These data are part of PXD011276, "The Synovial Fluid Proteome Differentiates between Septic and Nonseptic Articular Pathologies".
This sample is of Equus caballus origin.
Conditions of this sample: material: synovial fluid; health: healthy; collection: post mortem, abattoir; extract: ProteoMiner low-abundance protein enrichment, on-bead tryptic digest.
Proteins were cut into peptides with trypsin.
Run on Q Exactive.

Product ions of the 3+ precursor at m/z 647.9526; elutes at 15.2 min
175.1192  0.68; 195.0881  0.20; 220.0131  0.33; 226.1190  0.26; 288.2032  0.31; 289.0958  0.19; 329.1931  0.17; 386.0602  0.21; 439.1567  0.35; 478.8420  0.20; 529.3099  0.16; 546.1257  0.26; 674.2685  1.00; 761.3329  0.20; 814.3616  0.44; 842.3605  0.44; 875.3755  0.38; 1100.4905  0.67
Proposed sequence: REC(+57.02)NNPAPQNGGASC(+57.02)PGR
P(correct): 90%
Calculated mass: 1940.8330 Da | Intensity explained: 66% | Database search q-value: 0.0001 | From protein: Complement C8 alpha chain (C8A, A0A5F5PQS3) | Species: Equus caballus | Neutral mass: 1940.836 Da | Residues whose order the peaks leave open: R1-N5, P6-A7, P8-Q9, G11-C15, P16-G17
Annotation:
  175.1192 y1+
  226.1190 internal-PQ
  329.1931 y3+
  674.2685 b5+
  761.3329 y8+
  814.3616 a7+
  842.3605 b7+
  875.3755 y9+
  1100.4905 y11+